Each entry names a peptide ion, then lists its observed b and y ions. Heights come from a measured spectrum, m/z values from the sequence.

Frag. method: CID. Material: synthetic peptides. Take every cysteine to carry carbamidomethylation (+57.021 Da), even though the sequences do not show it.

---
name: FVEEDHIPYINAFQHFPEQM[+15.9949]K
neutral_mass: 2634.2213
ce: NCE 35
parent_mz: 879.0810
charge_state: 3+
peak_mz: [422.207, 466.718, 505.229, 551.249, 604.282, 620.256, 639.800, 648.302, 679.325, 696.822, 714.843, 753.364, 757.315, 788.378, 795.371, 834.896, 852.407, 870.399, 883.422, 920.936, 932.429, 939.964, 994.471, 1008.493, 1042.997, 1060.488, 1066.007, 1107.518, 1130.515, 1171.547, 1195.050, 1207.556, 1243.599, 1244.584, 1278.594, 1357.642, 1392.636, 1428.679, 1575.748, 1703.806, 1765.837]
y: [4, 7, 4, 4, 4, 7, 4, 64, 14, 7, 18, 7, 39, 11, 39, 11, 46, 100, 18, 36, 32, 46, 71, 39, 14, 7, 14, 25, 29, 29, 36, 11, 14, 11, 4, 7, 4, 7, 4, 11, 7]
annotation: ["y3", "y7²⁺", "b4", "y4", "y9²⁺", "b5", "y10²⁺", "y5", "b11²⁺", "y11²⁺", "b12²⁺", "y12²⁺", "b6", "b13²⁺", "y6", "y13²⁺", "b14²⁺", "b7", "y14²⁺", "b15²⁺", "y7", "y15²⁺", "b16²⁺", "y16²⁺", "b17²⁺", "y8", "y17²⁺", "b18²⁺", "b9", "b19²⁺", "y19²⁺", "y9", "b10", "y20²⁺", "y10", "b11", "y11", "b12", "b13", "b14", "y14"]

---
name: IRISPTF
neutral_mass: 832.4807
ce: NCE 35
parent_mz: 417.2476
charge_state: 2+
peak_mz: [166.086, 267.134, 270.192, 284.184, 334.708, 364.187, 383.277, 451.219, 470.309, 564.303, 567.361, 668.409]
y: [48, 3, 7, 2, 15, 24, 3, 2, 27, 6, 1, 100]
annotation: ["y1", "y2", "b2", "b5²⁺", "b6²⁺", "y3", "b3", "y4", "b4", "y5", "b5", "b6"]

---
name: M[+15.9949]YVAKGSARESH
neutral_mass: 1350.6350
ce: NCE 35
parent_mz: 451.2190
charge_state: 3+
peak_mz: [156.077, 243.109, 311.106, 372.151, 410.174, 436.223, 471.741, 521.275, 555.274, 598.790, 599.290, 602.807, 743.343]
y: [10, 10, 19, 38, 19, 62, 90, 100, 19, 10, 24, 29, 19]
annotation: ["y1", "y2", "b2", "y3", "b3", "y8²⁺", "y9²⁺", "y10²⁺", "b10²⁺", "b11²⁺", "y5", "y11²⁺", "y7"]